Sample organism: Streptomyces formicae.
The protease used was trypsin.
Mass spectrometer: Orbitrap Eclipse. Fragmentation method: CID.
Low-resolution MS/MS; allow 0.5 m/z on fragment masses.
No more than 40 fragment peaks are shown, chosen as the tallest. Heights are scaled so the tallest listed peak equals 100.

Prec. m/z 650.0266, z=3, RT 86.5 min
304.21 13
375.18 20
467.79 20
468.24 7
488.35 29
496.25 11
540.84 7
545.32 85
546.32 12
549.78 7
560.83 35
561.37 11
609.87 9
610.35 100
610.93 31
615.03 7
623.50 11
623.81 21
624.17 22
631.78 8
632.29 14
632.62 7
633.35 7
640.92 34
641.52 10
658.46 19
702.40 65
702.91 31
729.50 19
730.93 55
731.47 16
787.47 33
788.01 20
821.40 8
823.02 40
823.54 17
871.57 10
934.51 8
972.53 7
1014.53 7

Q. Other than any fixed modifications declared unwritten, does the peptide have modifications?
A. Yes. On the peptide: a TMTpro tag on the N-terminus.

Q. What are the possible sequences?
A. [TMTpro]-GTGTEALGEVALGLAER
Estimated confidence: almost certain

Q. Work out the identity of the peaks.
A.
- b(10)(2+), 610.35
- y(5), 545.32
- b(12)(2+), 702.40
- b(13)(2+), 730.93
- b(15)(2+), 823.02
- b(9)(2+), 560.83
- b(14)(2+), 787.47
- y(4), 488.35
- b(7)(2+), 467.79
- y(3), 375.18
- y(7), 729.50
- y(6), 658.46
- y(2), 304.21
- y(5) isotope, 546.32
- b(8)(2+), 496.25
- b(6), 821.40
- b(7), 934.51
- y(10), 1014.53